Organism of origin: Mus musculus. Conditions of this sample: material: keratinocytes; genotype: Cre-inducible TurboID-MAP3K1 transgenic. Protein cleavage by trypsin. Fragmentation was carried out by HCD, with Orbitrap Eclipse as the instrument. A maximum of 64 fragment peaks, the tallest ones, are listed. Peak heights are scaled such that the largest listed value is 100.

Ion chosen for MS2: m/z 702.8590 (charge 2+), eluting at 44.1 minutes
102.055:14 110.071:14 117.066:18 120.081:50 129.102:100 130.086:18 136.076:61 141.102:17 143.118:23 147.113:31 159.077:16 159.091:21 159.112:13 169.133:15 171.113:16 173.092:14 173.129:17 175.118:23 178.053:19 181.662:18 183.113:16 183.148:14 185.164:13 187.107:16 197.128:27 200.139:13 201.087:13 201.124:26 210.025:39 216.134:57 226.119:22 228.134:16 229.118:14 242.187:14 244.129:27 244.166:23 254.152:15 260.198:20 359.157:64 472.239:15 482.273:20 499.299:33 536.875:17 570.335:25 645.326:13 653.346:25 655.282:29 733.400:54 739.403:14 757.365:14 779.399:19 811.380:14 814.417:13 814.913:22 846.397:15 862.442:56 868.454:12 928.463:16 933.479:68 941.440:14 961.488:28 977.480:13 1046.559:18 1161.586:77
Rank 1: [Carbamidomethyl]-SVDLAEYAPNLR
Probability: 70%
Lower-ranked matches: something else (30%)
Fragment annotation: imm E (102.055), a1 (117.066), imm Y (136.076), y1 (175.118), a2 (216.134), b2-H2O (226.119), b2 (244.129), b3 (359.157), b4 (472.239), y4-NH3 (482.273), y4 (499.299), y5 (570.335), y6 (733.400), y7 (862.442), y8 (933.479), y9 (1046.559), y10 (1161.586)